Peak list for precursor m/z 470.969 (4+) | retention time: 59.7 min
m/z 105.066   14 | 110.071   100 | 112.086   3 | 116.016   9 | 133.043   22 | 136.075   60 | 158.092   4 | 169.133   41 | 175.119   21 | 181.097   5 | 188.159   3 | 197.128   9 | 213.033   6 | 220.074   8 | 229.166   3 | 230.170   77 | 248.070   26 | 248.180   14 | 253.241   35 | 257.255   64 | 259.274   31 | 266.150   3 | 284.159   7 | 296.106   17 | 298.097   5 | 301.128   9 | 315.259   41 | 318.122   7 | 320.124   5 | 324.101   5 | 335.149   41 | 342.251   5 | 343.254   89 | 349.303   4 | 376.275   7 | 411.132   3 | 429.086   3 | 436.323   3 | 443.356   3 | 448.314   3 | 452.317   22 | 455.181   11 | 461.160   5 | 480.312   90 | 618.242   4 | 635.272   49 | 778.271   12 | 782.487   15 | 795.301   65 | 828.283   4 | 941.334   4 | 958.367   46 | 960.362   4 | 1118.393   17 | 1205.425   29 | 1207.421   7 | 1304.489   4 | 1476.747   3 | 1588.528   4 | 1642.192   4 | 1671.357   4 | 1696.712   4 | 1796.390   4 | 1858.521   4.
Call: (+229.16)-LHPVSC(+57.02)YC(+57.02)YHC(+57.02)R (99%)
PTMs: a TMT 6/10/11-plex tag on the N-terminus, carbamidomethylation on C6, carbamidomethylation on C8 and carbamidomethylation on C11
Theoretical neutral mass: 1879.8483 Da
Share of listed intensity explained: 78%
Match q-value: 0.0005
Taxon: Mytilus galloprovincialis
Annotation: 110.071 (H immonium), 112.086 (R-NH3 immonium), 133.043 (C(cam) immonium), 136.075 (Y immonium), 158.092 (y1-NH3), 169.133 (int(PV-CO)), 175.119 (y1), 197.128 (int(PV)), 220.074 (int(SC(+57.02)-CO)), 230.170 (cleaved tag), 248.070 (int(SC(+57.02))), 266.150 (int(PVS-H2O)), 284.159 (int(PVS)), 296.106 (int(C(+57.02)Y-CO)), 298.097 (int(HC(+57.02))), 301.128 (int(YH)), 315.259 (a1), 318.122 (y2-NH3), 320.124 (y6+++), 324.101 (int(C(+57.02)Y)), 335.149 (y2), 343.254 (b1), 411.132 (int(SC(+57.02)Y)), 452.317 (a2), 455.181 (y3-NH3), 461.160 (int(C(+57.02)YH)), 480.312 (b2), 618.242 (y4-NH3), 635.272 (y4), 778.271 (y5-NH3), 795.301 (y5), 941.334 (y6-NH3), 958.367 (y6), 1118.393 (y7), 1205.425 (y8), 1304.489 (y9)

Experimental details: Sample source (organism): Mytilus galloprovincialis. Conditions of this sample: run type: fraction series; material: gills; mixed conditions: control, solvent control (acetone) and TDCPP 10 µg/L at 7 and 28 days; extract: high pH reversed-phase peptide fraction; fraction: fraction 8. Proteins were digested with trypsin. For these measurements the instrument was LTQ Orbitrap Elite.